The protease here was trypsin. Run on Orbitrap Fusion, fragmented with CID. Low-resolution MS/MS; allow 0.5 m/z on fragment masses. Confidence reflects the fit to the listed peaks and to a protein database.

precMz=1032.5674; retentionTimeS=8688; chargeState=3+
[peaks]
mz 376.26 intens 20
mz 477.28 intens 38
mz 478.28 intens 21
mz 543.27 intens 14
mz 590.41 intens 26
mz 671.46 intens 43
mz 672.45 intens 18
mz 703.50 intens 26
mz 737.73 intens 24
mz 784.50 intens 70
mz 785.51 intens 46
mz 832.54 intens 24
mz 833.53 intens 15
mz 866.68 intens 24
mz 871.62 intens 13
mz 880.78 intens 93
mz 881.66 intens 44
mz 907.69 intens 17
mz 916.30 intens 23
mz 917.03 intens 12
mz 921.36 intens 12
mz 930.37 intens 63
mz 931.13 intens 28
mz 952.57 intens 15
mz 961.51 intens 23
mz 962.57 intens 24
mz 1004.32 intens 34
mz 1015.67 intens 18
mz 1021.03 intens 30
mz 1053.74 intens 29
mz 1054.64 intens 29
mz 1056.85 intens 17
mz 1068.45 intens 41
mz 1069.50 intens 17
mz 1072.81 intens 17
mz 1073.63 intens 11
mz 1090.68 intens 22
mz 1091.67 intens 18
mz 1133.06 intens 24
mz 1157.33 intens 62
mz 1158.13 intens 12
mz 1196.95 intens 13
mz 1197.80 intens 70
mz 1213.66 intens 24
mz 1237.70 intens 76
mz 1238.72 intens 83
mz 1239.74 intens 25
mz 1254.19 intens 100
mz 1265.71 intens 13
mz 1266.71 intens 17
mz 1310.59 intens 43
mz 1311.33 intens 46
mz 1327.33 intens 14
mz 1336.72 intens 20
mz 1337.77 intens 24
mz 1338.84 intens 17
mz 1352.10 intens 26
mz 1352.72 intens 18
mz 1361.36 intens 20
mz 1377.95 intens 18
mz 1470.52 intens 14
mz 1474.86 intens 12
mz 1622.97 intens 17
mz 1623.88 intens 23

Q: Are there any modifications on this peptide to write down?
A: Yes, the following: a TMT 6/10/11-plex tag on the N-terminus and a TMT 6/10/11-plex tag on K23.

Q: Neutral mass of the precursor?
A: Result 3094.680 Da; calc: (m/z − 1.00728) × 3.

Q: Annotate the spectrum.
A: y1 376.26 | y2 477.28 | b3 543.27 | y3 590.41 | b4 671.46 | b4 M+1 672.45 | y4 703.50 | b5 784.50 | b5 M+1 785.51 | y5 832.54 | y5 M+1 833.53 | b14-H2O++ 871.62 | b14++ 880.78 | y13++ 916.30 | b15++ 930.37 | b7 952.57 | y6 961.51 | b8 1053.74 | b17++ 1068.45 | y16++ 1072.81 | y7 1090.68 | y7 M+1 1091.67 | b18++ 1133.06 | y8 1237.70 | b10 1265.71 | b21++ 1310.59 | y9 1336.72 | b13 1622.97

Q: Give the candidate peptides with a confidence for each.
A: [TMT6plex]-LTVQLPATPDEIDHVFEEELLTK[TMT6plex], very high, 99%

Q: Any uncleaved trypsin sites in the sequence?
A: Missed sites: 0.

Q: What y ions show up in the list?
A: y1, y2, y3, y4, y5, y6, y7, y8, y9, y13 and y16.

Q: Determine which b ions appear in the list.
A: b3, b4, b5, b7, b8, b10, b13, b14, b15, b17, b18 and b21.

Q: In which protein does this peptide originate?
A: Protein mono-ADP-ribosyltransferase PARP14 (PARP14, Q460N5), residues 85 to 107.